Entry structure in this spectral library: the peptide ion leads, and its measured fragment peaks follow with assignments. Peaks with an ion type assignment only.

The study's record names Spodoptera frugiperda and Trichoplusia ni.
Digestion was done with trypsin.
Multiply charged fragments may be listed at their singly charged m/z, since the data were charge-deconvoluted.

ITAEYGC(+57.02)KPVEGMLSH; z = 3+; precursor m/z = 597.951
110.072 496 H immonium
133.043 156 C(cam) immonium
136.076 416 Y immonium
145.097 158 internal TA-CO
155.082 66 internal TA-H2O
156.077 999 y1
173.092 279 internal TA
173.129 121 internal LS-CO
187.144 542 a2
197.129 387 b2-H2O
201.087 149 internal AE
201.123 100 internal LS
215.139 279 b2
218.060 66 internal GC(+57.02)
225.098 227 y2-H2O
243.109 506 y2
268.165 169 b3-H2O
289.133 157 internal C(+57.02)K
293.113 114 internal EY
302.134 131 internal TAE
326.171 86 internal PVE
356.193 117 y3
364.149 59 internal AEY
381.121 122 internal YGC(+57.02)
514.232 94 internal PVEGM
544.256 128 y5
627.316 89 internal PVEGML
673.298 93 y6
869.418 406 y8
997.515 103 y9
1214.563 113 y11
1377.627 121 y12
1577.712 59 y14
Reliability: 0.99

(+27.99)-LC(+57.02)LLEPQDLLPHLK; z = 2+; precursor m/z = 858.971
110.071 50 H immonium
129.102 142 y1-H2O
130.086 74 y1-NH3
133.043 101 C(cam) immonium
142.087 49 b1
147.113 153 y1
199.181 40 internal LL-CO
201.123 69 internal DL-CO
211.144 40 internal LP
226.118 55 internal PQ
227.175 49 internal LL
229.119 40 internal DL
235.119 254 internal PH
260.197 80 y2
274.122 63 a2
302.117 999 b2
341.147 76 internal PQD
348.203 64 internal LPH
387.205 67 a3
397.192 24 b3-H2O
397.257 56 y3
415.201 562 b3
454.231 100 internal PQDL
494.309 714 y4
528.281 72 b4
567.311 42 internal PQDLL
607.389 36 y5
720.477 46 y6
835.499 36 y7
1060.616 464 y9
1189.652 49 y10
Reliability: 0.90